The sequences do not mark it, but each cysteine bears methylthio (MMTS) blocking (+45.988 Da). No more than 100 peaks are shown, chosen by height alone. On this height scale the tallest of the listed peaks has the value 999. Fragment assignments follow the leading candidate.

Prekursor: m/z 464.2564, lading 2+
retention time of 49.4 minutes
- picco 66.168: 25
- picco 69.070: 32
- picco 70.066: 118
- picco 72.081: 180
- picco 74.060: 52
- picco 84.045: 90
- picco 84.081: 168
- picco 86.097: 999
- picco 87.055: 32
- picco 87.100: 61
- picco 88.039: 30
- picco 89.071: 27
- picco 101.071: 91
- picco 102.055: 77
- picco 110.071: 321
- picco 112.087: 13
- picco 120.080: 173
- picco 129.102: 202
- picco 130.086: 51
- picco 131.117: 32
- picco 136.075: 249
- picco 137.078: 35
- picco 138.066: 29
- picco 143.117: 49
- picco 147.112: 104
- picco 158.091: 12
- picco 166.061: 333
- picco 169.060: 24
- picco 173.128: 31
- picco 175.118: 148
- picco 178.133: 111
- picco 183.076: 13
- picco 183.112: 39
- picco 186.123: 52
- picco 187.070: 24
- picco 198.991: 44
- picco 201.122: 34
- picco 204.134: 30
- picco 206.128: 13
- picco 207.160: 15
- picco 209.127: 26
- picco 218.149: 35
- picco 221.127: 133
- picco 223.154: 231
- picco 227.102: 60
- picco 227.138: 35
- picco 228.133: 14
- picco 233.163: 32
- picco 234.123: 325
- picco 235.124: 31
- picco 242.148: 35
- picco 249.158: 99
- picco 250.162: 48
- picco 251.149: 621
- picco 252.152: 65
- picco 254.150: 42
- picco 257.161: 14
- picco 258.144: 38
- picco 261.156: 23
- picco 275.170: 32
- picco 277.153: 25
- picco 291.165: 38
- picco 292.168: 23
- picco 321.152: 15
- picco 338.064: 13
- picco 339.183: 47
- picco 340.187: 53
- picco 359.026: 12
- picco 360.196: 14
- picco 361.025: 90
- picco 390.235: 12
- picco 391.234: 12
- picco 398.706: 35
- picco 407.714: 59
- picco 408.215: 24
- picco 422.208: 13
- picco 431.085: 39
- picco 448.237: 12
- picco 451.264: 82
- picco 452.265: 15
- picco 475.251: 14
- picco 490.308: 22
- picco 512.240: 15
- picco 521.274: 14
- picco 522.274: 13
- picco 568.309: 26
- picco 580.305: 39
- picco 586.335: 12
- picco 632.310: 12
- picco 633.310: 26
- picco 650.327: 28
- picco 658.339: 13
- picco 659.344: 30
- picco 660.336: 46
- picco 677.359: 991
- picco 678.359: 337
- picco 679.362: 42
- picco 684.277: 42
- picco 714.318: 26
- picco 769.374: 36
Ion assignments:
70.066	imm P
84.045	imm E-H2O
86.097	imm L/I
87.100	imm L/I iso1
102.055	imm E
110.071	imm H
112.087	imm R-NH3
136.075	imm Y
137.078	imm Y iso1
158.091	y1-NH3
175.118	y1
223.154	a2
227.102	int PE
249.158	int LY-CO
251.149	b2
252.152	b2 iso1
277.153	int LY
321.152	y2-NH3
339.183	y5++
340.187	int PEL
398.706	y6-H2O++
407.714	y6++
408.215	y6++ iso1
451.264	y3
452.265	y3 iso1
580.305	y4
659.344	y5-H2O
660.336	y5-NH3
677.359	y5
678.359	y5 iso1
679.362	y5 iso2
Peptide: LHPELYR - very strong
Modifications: none | Molecular formula: C43H66N12O11 | Error: +0.9 ppm | Intensity explained: 59% | Bonds covered: 5 of 6 | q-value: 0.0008 | Source protein: Fimbrin (SAC6, P32599) | Residues: 267-273 | Order not fixed by the main ion series: L5-Y6

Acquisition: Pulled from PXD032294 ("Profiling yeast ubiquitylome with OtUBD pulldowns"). This sample is of Saccharomyces cerevisiae origin. Conditions of this sample: material: whole cell lysate, affinity pulldown eluate; medium: YPD; time: mid-exponential phase. The sample was digested using trypsin. Instrument of acquisition: Q Exactive.